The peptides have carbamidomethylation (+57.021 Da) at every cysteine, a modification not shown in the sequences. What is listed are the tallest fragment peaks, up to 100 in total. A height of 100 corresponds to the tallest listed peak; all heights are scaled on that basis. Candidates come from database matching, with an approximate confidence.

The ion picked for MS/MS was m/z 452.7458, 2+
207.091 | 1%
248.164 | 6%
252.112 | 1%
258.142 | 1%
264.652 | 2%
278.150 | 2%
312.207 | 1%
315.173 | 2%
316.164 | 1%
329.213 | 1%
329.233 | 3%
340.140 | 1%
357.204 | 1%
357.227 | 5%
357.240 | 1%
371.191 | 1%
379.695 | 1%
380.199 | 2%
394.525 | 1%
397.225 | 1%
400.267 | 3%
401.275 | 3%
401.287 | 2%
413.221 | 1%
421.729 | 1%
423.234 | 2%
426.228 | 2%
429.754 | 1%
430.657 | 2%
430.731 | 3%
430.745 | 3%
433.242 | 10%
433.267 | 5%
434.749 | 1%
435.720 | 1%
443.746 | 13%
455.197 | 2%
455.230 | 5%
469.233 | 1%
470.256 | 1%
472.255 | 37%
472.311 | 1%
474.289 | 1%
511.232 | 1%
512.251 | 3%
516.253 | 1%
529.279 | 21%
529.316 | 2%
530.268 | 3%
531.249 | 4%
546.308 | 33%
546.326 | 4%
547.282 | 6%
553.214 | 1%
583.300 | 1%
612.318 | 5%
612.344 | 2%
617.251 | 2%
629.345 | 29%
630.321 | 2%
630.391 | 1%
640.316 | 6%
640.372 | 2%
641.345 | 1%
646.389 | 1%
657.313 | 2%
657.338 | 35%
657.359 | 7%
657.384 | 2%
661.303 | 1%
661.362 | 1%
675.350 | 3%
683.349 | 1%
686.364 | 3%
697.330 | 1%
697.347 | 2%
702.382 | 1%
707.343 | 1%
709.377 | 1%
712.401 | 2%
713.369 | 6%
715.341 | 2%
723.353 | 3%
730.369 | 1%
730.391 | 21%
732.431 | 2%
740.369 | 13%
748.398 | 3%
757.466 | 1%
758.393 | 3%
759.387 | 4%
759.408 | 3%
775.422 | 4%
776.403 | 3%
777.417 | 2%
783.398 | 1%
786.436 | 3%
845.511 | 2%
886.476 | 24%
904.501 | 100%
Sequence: RSIDGQTK
Confidence in the match: 0.99
Precursor mass error: -0.4 ppm | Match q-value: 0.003 | Source protein: PHD finger protein ALFIN-LIKE 2 (AL2, Q9SRM4) | Residues: 161-168 | Protein's organism: Arabidopsis thaliana | Observed mass: 903.477 Da | Order not fixed by the main ion series: none
Annotation:
y2+	248.164
a3+	329.233
b3+	357.227
b7++	379.695
y4+	433.242
precursor-H2O++	443.746
b4-NH3+	455.230
b4+	472.255
b5-NH3+	512.251
b5+	529.279
y5-H2O+	530.268
y5-NH3+	531.249
a6+	629.345
b6-NH3+	640.316
b6+	657.338
y6+	661.362
y7-H2O+	730.369
a7+	730.391
b7-H2O+	740.369
y7+	748.398
b7+	758.393

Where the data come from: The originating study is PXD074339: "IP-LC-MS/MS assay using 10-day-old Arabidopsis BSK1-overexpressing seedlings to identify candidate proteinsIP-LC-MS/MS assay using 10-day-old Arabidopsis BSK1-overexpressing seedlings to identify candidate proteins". The sample is from Arabidopsis thaliana. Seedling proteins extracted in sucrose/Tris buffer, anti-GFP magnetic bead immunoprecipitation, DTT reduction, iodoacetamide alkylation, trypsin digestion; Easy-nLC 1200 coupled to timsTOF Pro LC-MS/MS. Recorded for this sample: material: seedlings; time: 10 days; extract: anti-GFP immunoprecipitation. The peptides come from proteins digested with trypsin. Fragmentation: CID; instrument: timsTOF Pro.